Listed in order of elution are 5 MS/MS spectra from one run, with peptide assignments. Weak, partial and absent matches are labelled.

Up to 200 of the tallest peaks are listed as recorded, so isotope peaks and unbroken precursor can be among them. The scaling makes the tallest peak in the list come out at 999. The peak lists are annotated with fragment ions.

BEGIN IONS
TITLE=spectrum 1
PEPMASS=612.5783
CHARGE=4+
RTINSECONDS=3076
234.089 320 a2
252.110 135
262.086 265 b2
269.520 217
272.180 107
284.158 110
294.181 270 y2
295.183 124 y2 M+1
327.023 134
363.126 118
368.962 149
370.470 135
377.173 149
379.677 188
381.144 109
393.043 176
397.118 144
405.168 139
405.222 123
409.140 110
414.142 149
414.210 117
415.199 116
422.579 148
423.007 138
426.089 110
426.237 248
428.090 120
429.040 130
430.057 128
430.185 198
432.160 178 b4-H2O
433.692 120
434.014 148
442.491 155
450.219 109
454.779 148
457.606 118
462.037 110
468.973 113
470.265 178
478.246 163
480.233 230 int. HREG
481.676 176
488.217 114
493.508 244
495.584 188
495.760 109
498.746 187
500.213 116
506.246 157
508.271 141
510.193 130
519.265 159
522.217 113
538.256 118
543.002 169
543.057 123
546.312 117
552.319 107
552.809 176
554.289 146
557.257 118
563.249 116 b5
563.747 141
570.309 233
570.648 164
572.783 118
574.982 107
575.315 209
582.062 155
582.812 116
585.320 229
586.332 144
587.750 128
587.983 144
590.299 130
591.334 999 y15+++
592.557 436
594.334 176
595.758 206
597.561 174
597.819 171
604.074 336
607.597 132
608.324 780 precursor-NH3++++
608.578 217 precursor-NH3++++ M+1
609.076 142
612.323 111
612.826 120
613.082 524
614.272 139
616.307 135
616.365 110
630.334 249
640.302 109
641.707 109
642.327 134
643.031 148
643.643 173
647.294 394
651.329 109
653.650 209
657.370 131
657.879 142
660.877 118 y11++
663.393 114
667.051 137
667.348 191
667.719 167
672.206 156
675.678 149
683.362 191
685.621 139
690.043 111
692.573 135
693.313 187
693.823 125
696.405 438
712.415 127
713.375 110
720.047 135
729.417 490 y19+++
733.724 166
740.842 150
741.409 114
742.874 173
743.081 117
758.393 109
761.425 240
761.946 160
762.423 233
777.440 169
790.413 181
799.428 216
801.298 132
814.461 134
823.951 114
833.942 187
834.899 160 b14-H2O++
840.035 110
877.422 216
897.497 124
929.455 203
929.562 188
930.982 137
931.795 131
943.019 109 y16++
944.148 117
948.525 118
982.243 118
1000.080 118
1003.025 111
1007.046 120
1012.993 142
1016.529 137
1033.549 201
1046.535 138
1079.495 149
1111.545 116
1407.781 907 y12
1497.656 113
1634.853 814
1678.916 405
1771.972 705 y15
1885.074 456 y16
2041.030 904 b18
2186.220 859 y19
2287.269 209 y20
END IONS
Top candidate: C(cam)TTSILHNLSHHREGLLAIFK [good, 85%]
Molecular formula: C108H175N33O30S | Calculated mass: 2446.2903 Da | Error: -2.5 ppm

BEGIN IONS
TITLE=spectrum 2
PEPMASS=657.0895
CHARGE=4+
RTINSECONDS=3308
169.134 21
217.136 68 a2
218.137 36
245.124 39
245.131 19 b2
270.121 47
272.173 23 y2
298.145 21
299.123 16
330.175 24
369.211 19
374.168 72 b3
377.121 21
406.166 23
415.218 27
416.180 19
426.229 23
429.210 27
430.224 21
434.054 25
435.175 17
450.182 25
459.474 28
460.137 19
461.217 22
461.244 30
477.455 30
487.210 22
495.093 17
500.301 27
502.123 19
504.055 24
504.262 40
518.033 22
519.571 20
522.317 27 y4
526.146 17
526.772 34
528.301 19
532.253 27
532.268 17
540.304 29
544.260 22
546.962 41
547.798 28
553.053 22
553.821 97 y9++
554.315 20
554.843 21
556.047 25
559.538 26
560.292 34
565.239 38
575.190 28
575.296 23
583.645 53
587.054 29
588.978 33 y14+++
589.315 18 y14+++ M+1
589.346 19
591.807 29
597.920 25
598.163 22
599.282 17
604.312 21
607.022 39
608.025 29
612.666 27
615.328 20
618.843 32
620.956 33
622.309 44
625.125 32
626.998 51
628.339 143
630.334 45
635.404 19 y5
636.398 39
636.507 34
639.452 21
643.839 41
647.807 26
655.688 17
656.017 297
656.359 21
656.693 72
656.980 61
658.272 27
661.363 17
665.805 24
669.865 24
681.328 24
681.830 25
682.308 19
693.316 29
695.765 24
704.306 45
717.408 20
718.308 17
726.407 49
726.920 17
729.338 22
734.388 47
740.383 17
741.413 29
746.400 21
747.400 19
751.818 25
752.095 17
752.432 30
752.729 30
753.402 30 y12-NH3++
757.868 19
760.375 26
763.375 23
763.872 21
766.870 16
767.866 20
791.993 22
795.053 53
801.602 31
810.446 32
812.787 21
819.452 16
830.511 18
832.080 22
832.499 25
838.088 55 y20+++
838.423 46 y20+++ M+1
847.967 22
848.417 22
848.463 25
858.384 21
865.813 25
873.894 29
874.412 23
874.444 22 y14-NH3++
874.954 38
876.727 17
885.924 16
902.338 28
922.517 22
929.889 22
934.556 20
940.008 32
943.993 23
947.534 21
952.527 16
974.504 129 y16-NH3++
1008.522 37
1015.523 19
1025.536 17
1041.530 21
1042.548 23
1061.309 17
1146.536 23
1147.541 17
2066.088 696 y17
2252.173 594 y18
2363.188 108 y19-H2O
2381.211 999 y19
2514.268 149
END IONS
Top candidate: LMEWTSLQNMRETRVDLHLPR [good, 90%]
Molecular formula: C113H185N35O33S2 | Calculated mass: 2624.3315 Da | Error: -1.0 ppm

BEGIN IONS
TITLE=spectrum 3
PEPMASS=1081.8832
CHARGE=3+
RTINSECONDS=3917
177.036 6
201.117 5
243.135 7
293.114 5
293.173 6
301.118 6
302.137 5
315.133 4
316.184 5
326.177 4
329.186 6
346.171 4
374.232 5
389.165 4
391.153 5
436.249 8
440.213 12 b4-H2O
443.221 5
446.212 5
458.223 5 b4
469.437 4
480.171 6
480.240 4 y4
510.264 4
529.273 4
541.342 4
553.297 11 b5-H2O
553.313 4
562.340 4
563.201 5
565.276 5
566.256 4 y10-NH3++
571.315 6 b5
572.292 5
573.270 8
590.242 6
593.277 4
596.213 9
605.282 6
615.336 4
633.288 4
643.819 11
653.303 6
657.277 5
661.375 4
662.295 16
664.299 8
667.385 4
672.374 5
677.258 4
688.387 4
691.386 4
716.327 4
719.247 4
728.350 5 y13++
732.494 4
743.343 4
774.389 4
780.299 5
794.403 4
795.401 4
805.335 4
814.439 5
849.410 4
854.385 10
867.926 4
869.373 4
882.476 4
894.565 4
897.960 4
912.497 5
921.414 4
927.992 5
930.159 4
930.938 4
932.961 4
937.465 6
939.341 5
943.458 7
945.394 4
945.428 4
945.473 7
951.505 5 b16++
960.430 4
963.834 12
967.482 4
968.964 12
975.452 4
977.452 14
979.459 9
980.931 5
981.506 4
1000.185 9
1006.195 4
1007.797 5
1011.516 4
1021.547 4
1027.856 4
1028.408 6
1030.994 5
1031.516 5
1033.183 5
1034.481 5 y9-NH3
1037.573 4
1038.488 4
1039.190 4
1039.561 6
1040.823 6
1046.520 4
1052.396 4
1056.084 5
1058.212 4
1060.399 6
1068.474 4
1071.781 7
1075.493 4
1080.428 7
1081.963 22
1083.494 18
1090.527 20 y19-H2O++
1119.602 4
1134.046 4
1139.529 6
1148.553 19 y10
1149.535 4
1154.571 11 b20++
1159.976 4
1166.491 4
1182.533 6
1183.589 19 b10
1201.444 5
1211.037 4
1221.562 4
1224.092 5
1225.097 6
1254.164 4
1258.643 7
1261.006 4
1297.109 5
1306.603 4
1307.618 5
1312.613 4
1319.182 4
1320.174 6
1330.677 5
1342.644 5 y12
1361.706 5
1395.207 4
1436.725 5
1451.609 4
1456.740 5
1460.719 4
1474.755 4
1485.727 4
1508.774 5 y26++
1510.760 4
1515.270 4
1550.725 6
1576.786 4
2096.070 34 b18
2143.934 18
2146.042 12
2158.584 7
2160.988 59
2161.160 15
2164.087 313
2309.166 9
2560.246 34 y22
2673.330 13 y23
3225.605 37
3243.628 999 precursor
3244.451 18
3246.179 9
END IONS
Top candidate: NIETIINTFHQYSVKLGHPDTLNQGEFK [tentative, 60%]

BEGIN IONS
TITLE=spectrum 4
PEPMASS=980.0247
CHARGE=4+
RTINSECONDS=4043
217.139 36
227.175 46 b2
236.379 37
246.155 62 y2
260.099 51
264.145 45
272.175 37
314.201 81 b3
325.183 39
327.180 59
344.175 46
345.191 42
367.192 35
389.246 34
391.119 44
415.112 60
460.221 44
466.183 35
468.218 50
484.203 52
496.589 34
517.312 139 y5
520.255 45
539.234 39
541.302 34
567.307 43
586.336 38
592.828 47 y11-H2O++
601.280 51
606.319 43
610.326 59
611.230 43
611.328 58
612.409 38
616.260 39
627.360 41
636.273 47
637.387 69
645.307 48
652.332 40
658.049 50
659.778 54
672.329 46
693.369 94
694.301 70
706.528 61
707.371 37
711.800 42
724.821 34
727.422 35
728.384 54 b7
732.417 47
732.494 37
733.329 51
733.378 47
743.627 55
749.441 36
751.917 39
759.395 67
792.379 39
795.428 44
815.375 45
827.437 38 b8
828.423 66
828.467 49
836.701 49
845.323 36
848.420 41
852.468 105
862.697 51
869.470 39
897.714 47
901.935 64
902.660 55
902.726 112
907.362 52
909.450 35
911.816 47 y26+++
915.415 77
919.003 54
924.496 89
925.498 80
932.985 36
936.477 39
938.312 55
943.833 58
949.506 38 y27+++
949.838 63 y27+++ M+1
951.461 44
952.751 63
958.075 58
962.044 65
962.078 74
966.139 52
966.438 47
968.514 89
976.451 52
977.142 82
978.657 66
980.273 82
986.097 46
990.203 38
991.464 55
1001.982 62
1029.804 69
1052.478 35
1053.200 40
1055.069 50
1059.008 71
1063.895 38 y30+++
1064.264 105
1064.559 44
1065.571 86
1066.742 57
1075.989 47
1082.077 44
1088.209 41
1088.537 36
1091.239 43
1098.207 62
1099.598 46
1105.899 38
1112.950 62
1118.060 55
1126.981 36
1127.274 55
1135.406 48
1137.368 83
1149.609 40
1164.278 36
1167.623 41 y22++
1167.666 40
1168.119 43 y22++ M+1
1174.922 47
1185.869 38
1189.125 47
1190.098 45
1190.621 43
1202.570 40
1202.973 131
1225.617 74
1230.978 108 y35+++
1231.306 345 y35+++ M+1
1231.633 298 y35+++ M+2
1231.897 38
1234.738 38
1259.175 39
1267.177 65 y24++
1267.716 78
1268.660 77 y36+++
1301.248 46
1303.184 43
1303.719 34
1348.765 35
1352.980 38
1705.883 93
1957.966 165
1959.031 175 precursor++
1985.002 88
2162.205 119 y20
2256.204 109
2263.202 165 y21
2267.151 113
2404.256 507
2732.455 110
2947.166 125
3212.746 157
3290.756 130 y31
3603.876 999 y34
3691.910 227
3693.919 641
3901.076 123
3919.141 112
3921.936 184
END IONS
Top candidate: LISPESTVMLLEAQAATGGIIDPHRNEKLTVDSAIAR [good, 90%]
Molecular formula: C169H286N48O56S | Calculated mass: 3916.0728 Da | Error: -0.8 ppm

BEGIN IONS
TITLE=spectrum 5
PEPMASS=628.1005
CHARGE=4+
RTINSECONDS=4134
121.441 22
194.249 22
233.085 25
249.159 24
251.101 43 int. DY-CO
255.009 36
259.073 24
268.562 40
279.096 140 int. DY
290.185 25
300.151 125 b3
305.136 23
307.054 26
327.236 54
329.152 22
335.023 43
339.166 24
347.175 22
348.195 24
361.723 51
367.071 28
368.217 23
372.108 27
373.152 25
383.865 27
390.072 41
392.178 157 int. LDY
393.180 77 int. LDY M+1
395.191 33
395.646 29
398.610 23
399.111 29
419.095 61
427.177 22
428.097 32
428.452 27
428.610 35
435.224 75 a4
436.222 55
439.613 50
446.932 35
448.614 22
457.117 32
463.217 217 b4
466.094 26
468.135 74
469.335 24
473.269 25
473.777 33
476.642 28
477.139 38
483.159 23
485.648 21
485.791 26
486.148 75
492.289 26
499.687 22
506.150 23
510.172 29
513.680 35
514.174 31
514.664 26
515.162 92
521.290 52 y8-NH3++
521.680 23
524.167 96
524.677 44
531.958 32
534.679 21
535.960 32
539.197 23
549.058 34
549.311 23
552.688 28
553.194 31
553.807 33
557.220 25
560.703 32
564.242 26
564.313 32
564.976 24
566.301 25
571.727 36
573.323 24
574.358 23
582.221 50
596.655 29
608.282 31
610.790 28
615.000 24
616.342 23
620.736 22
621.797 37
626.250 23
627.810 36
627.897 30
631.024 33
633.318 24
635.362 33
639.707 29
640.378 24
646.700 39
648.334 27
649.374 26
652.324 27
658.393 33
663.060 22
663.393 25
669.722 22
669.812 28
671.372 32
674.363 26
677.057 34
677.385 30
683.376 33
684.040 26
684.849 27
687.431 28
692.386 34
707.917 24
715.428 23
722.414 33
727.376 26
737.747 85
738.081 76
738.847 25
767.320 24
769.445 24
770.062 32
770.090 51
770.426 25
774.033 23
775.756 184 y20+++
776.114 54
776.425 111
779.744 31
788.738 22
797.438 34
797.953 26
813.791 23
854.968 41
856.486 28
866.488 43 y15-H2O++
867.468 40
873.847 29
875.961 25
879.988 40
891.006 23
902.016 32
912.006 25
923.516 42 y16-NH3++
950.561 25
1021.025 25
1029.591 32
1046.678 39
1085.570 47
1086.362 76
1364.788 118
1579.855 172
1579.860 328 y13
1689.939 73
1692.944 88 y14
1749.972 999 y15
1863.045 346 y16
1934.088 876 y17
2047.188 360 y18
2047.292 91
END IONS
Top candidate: ALDYLAIGIHELAAISERRIER [good, 90%]
Molecular formula: C111H185N33O33 | Calculated mass: 2508.3813 Da | Error: -3.3 ppm

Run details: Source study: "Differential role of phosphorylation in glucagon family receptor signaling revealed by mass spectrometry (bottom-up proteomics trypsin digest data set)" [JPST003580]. The origin of the sample is Homo sapiens. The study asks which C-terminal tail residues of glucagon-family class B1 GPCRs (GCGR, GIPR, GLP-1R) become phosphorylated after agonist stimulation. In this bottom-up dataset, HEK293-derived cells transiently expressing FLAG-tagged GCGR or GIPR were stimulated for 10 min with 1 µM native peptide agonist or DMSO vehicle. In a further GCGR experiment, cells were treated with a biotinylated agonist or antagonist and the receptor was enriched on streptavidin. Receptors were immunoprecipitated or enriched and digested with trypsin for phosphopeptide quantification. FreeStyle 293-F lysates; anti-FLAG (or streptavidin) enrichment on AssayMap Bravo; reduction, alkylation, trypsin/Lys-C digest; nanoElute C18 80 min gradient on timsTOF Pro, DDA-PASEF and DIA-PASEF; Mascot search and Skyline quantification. The sample: strain: FreeStyle 293-F; material: cells; treatment: vehicle (DMSO); time: 10 min. Digest: trypsin.